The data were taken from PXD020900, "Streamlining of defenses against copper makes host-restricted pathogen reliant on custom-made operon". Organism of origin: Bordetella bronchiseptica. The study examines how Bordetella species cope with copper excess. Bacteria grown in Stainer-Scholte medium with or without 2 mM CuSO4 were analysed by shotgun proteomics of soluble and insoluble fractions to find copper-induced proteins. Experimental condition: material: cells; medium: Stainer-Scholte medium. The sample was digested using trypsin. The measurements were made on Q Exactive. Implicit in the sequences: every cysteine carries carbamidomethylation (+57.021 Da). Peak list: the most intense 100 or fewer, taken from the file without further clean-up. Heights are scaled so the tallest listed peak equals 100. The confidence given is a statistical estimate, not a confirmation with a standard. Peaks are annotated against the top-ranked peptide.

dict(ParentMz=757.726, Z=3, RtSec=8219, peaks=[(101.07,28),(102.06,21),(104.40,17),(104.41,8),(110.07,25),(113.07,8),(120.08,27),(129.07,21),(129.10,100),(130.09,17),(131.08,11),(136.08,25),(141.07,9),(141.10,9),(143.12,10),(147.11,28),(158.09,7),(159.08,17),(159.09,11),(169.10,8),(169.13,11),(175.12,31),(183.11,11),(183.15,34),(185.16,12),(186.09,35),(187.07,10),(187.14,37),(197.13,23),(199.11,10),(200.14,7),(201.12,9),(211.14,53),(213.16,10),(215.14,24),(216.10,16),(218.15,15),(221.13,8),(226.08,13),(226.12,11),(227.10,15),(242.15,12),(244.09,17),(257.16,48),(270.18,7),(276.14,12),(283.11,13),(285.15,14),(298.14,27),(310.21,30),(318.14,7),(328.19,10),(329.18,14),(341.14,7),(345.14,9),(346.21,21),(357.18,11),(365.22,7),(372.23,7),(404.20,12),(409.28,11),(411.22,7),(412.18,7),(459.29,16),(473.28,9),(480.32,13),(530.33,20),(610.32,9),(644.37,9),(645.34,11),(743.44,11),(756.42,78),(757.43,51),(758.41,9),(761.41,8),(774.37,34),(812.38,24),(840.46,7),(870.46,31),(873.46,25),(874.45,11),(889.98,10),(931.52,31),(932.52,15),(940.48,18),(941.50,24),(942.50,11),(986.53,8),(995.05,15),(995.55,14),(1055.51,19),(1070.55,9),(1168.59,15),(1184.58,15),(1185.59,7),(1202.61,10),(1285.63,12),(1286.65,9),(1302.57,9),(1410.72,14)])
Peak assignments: 101.07 = Q immonium | 102.06 = E immonium | 129.10 = y1-H2O | 130.09 = y1-NH3 | 147.11 = y1 | 200.14 = y2-H2O | 201.12 = y2-NH3 | 218.15 = y2 | 242.15 = int LGA | 276.14 = b2 | 298.14 = int PEA | 328.19 = y3-H2O | 329.18 = y3-NH3 | 341.14 = int NPE | 345.14 = int TNE | 346.21 = y3 | 357.18 = int GAEV | 404.20 = b3 | 411.22 = int PEAL | 412.18 = int EANP | 459.29 = y4 | 530.33 = y5 | 610.32 = int PEALQA | 645.34 = b6 | 774.37 = b7 | 870.46 = y8 | 873.46 = b8 | 941.50 = y9 | 942.50 = y9 iso1 | 986.53 = b9 | 1070.55 = y10 | 1184.58 = y11 | 1185.59 = y11 iso1 | 1285.63 = y12
Ranked matches:
  M[Oxidation]KQLGAEVLTNEANPEALQAK: high, 99%
Mods: oxidation on M1
Elemental formula: C96H163N27O34S
Cleavages seen: 15 of 20
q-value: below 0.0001